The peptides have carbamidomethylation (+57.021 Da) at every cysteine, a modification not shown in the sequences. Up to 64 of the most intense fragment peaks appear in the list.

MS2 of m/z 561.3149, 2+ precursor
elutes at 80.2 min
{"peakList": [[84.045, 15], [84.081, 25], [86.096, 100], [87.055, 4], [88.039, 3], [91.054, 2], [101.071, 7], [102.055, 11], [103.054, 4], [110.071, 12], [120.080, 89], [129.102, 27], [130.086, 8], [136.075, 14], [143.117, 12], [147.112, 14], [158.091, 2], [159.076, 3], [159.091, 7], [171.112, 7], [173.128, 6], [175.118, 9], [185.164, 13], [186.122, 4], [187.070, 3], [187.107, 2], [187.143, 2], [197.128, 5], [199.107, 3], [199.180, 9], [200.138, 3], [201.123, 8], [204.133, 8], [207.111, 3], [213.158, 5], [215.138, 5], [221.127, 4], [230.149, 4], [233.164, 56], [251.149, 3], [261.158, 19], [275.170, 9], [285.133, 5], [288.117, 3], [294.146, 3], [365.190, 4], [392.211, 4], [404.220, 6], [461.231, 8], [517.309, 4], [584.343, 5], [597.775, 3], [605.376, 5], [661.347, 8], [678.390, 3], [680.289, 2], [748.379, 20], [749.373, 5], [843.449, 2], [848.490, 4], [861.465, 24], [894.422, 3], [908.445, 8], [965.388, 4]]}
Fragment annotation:
86.096,Imm-L/I
120.080,Imm-F
233.164,a2
129.102,y1-H2O
84.081,Imm-K-NH3
861.465,y9
748.379,y8
261.158,b2
84.045,Imm-E-H2O
147.112,y1
102.055,Imm-E
275.170,y3
661.347,y7
204.133,y2
130.086,y1-NH3
201.123,int LS
461.231,y5
173.128,int LS-CO
186.122,y2-H2O
159.076,int TG
288.117,int TGE
187.070,int GE
843.449,y9-H2O
187.107,y2-NH3
Likeliest peptide: FILSVTGEAGK
Probability correct: 99%
Modified residues: none
Molecular formula: C51H84N12O16
Theoretical neutral mass: 1120.6128 Da
Precursor error: +2.2 ppm
Matched intensity: 69%
Protein's organism: Mytilus edulis
Measured neutral mass: 1120.615 Da

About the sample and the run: Material from Mytilus edulis was analysed. The proteins were cleaved with trypsin. Tandem mass spectra were obtained on Q Exactive.